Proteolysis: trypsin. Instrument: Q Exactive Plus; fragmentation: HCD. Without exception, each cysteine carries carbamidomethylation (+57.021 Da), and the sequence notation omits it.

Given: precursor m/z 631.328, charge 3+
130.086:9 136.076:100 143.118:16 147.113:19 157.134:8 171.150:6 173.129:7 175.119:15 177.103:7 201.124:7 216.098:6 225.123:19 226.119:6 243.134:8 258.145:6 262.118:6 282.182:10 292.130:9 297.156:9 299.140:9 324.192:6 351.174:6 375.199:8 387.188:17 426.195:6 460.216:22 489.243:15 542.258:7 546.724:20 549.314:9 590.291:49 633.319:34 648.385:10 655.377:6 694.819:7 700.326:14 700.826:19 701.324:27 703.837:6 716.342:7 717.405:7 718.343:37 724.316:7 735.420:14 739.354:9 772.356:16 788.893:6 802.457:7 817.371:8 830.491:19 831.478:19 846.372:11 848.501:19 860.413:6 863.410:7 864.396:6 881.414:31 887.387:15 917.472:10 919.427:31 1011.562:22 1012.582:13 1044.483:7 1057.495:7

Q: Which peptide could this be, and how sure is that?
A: LANHLVSLYYQTNAER
Estimated confidence: 99%

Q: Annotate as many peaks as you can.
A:
175.12	y(1)+ +R
375.20	y(3)+ +AE
489.24	y(4)+ +N
590.29	y(5)+ +T
718.34	y(6)+ +Q
881.41	y(7)+ +Y
1044.48	y(8)+ +Y
549.31	b(5)+
648.39	b(6)+ +V
735.42	b(7)+ +S
848.50	b(8)+ +L
1011.56	b(9)+ +Y
701.32	y(6)-NH3+
863.41	y(7)-H2O+
864.40	y(7)-NH3+
788.89	y(13)-NH3++
717.41	b(7)-H2O+
830.49	b(8)-H2O+
831.48	b(8)-NH3+
157.13	a(2)+
173.13	int SL-CO
201.12	int SL
216.10	int TN
292.13	int YQ
136.08	imm. Y

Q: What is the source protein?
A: DNA replication licensing factor MCM4 (WBGene00304847, A0A8R1Z7P6, Pristionchus pacificus), residues 608 to 623.

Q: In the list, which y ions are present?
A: y1, y3, y4, y5, y6, y7 and y8.

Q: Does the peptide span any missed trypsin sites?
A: No.

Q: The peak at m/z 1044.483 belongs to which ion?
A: The m/z 1044.483 peak is y(8)+, meaning the last 8 residues (YYQTNAER), charge 1+.